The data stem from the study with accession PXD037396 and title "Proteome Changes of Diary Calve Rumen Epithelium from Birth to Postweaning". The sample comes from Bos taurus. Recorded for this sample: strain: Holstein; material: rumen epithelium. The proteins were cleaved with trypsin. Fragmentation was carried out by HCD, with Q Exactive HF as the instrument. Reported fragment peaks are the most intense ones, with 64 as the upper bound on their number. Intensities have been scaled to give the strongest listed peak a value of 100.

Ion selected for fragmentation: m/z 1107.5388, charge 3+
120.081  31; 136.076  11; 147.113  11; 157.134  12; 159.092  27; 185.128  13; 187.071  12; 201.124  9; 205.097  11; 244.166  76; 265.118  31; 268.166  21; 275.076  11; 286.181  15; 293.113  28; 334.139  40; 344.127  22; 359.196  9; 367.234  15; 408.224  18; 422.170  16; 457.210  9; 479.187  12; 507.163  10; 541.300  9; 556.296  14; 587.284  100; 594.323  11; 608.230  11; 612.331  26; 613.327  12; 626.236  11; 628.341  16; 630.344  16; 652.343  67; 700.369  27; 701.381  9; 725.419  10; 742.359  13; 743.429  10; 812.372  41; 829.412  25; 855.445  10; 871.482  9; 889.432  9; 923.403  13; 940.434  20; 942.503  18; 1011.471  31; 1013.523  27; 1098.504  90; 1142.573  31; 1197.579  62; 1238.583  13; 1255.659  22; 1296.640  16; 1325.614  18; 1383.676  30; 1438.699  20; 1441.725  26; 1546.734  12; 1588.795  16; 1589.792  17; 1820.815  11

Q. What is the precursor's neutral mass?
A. First m/z − 1.00728, then × 3: 3319.595 Da.

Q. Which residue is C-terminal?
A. K, lysine.

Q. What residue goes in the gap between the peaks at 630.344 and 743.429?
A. The gap comes to 113.085. The residue that fits is leucine or isoleucine (L/I), residue mass 113.084.

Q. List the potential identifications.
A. {"AITVSSALQSGTVWVNC(cam)YSVVSAQC(cam)PFGGFK": "firm"}

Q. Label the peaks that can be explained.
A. 147.11 [y1], 408.22 [y4], 652.34 [y6], 812.37 [y7], 940.43 [y8], 1011.47 [y9], 1098.50 [y10], 1197.58 [y11], 1296.64 [y12], 1383.68 [y13], 1546.73 [y14], 1820.82 [y16], 185.13 [b2], 630.34 [b7], 743.43 [b8], 871.48 [b9], 923.40 [y8-NH3], 268.17 [b3-H2O], 367.23 [b4-H2O], 541.30 [b6-H2O], 612.33 [b7-H2O], 725.42 [b8-H2O], 157.13 [a2], 201.12 [internal TV], 205.10 [internal FG], 120.08 [imm. F], 136.08 [imm. Y], 159.09 [imm. W]

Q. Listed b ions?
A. b2, b7, b8 and b9.

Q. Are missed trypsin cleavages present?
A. It has none.

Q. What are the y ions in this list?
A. y1, y4, y6, y7, y8, y9, y10, y11, y12, y13, y14 and y16.

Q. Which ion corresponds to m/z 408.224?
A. Assignment for m/z 408.224: y4, i.e. the last 4 residues (GGFK), charge 1+.